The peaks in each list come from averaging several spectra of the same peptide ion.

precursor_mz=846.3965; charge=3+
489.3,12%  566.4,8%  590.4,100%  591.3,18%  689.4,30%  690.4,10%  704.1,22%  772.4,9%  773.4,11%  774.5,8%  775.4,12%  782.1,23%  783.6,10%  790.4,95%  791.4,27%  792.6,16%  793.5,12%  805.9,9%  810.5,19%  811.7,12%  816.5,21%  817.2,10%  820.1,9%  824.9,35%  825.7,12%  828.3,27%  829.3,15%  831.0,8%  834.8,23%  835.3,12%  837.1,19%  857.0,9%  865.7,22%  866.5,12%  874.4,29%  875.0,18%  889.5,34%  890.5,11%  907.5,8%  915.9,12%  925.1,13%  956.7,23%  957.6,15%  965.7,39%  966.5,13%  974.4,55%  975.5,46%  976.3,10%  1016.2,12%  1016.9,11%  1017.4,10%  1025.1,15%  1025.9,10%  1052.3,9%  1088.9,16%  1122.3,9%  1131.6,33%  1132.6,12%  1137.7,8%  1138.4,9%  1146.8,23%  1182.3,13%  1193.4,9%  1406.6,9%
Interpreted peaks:
mz,ion
489.3,y4
590.4,y5 +T
689.4,y6 +V
790.4,y7 +T
889.5,y8 +V
1131.6,y10 +NQ
566.4,y10(2+)
782.1,y14(2+)
775.4,b7
1406.6,b13
704.1,b13(2+)
824.9,b15(2+) +NQ
874.4,b16(2+) +V
925.1,b17(2+) +T
974.4,b18(2+) +V
1025.1,b19(2+) +T
1146.8,b21(2+) +QD
1182.3,b22(2+) +A
772.4,y7-H2O
915.9,b17-H2O(2+)
965.7,b18-H2O(2+)
1137.7,b21-H2O(2+)
591.3,y5 iso1
690.4,y6 iso1
791.4,y7 iso1
890.5,y8 iso1
1132.6,y10 iso1
Top hit: KDDDGDESIFANVNQVTVTQDAR, confident
Modifications: none
Formula: C104H165N31O43
Theoretical neutral mass: 2536.1678 Da
Intensity explained: 57%
Cleavages seen: 10 of 22
Species: Schizosaccharomyces pombe
Residues the ladder does not order: K1-E7, S8-I9, F10-V13, N14-Q15, Q20-D21

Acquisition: The sample was taken from Schizosaccharomyces pombe. The data were collected using CID fragmentation. MS2 resolution: low (0.5 m/z tolerance).